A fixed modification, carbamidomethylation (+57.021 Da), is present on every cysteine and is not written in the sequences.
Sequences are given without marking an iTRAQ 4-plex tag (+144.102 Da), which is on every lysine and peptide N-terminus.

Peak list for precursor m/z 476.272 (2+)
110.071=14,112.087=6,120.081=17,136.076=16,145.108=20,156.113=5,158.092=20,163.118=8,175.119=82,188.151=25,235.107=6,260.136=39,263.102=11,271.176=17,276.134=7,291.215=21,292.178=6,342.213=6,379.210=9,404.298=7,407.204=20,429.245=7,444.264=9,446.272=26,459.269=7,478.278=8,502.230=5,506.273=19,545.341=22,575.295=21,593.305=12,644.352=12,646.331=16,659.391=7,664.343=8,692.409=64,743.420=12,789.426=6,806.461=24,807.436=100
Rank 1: DFVSALR, probability 0.99
Elemental formula: C40[13C]3H70N11[15N]O12
Monoisotopic mass: 950.5307 Da
Bond coverage: 6 of 6
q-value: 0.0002
Order not shown by the fragments: none
Peaks accounted for:
112.09 imm R-NH3
120.08 imm F
145.11 cleaved tag
158.09 y1-NH3
175.12 y1
260.14 b1
271.18 y2-NH3
342.21 y3-NH3
379.21 a2
407.20 b2
429.25 y4-NH3
446.27 y4
478.28 a3
506.27 b3
545.34 y5
575.30 b4-H2O
593.31 b4
646.33 b5-H2O
664.34 b5
692.41 y6

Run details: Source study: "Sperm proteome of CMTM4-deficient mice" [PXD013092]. Sample species: Mus musculus. The sample: material: sperm; itraq mix: Cmtm4 knockout and wild type. Digestion: trypsin. Measurements were performed with Q Exactive as the instrument.